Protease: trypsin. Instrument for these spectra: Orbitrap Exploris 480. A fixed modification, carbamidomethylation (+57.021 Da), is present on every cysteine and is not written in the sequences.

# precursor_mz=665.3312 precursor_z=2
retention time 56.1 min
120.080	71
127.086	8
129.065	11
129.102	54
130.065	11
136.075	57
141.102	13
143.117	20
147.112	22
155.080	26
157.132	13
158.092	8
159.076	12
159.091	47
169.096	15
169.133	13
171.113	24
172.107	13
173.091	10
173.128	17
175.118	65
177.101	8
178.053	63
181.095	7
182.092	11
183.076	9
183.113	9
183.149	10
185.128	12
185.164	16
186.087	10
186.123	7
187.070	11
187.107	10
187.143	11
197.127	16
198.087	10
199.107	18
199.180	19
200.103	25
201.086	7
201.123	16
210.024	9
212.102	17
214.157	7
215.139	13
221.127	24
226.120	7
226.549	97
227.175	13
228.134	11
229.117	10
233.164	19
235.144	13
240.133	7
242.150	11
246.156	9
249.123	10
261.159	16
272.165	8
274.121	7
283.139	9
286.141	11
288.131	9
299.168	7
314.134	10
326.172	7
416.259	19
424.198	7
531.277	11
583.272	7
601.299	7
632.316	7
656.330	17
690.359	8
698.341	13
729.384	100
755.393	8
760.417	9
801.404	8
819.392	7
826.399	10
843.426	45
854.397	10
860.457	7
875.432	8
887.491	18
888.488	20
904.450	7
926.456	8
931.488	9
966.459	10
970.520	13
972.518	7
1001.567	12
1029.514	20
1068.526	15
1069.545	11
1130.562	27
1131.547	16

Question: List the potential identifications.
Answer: QATWNPTDLAGR, 98%

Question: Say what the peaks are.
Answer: y1 = 175.118 | y4 = 416.259 | y5 = 531.277 | y7 = 729.384 | y8 = 843.426 | y9 = 1029.514 | y10 = 1130.562 | y11++ = 601.299 | b2 = 200.103 | y1-NH3 = 158.092 | y8-NH3 = 826.399 | b2-H2O = 182.092 | b2-NH3 = 183.076 | b3-H2O = 283.139 | a2 = 172.107 | precursor-H2O++ = 656.330 | int(LAG) = 242.150 | int(PTD) = 314.134 | imm. W = 159.091

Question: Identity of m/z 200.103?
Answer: The peak at m/z 200.103 comes from b2, that is, the first 2 residues (QA), charge 1+.

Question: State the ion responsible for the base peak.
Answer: The signal at m/z 729.384 is annotated y7: the last 7 residues (PTDLAGR), charge 1+.